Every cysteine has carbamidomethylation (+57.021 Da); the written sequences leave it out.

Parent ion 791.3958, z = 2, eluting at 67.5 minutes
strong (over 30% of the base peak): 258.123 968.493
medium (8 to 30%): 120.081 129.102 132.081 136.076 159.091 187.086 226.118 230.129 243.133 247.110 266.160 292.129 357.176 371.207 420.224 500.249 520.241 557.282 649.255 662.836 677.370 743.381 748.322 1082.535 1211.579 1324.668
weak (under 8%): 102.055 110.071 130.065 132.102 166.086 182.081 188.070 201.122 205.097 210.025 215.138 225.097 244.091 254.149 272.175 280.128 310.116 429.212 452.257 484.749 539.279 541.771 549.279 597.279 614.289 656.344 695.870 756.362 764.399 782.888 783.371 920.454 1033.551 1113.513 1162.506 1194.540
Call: AWLENPQSVHKSW (99%)
Mods: none
Formula: C73H104N20O20
Calculated monoisotopic mass: 1580.7736 Da
Intensity explained: 69%
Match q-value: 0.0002
Neutral mass: 1580.777 Da
Ion assignments: 102.055 -> imm(E); 110.071 -> imm(H); 159.091 -> imm(W); 187.086 -> y1-H2O; 205.097 -> y1; 215.138 -> internal LE-CO; 226.118 -> internal PQ; 230.129 -> a2; 243.133 -> internal LE; 244.091 -> internal EN; 258.123 -> b2; 266.160 -> internal HK; 292.129 -> y2; 357.176 -> internal LEN; 371.207 -> b3; 420.224 -> y3; 429.212 -> internal WLE; 484.749 -> y8++; 500.249 -> b4; 541.771 -> y9++; 549.279 -> internal PQSVH; 557.282 -> y4; 614.289 -> b5; 656.344 -> y5; 662.836 -> y11++; 677.370 -> internal PQSVHK; 743.381 -> y6; 968.493 -> y8; 1082.535 -> y9; 1211.579 -> y10; 1324.668 -> y11

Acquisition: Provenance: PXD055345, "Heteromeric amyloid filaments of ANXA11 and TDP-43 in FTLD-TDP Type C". Species of origin: Homo sapiens. Recorded for this sample: material: prefrontal cortex, sarkosyl-insoluble filament extract; clinical group: FTLD-TDP type C; extract: sarkosyl-insoluble, chymotrypsin digest; fraction: 1. enzyme=chymotrypsin. Note that the data were acquired on Q Exactive Plus with HCD fragmentation.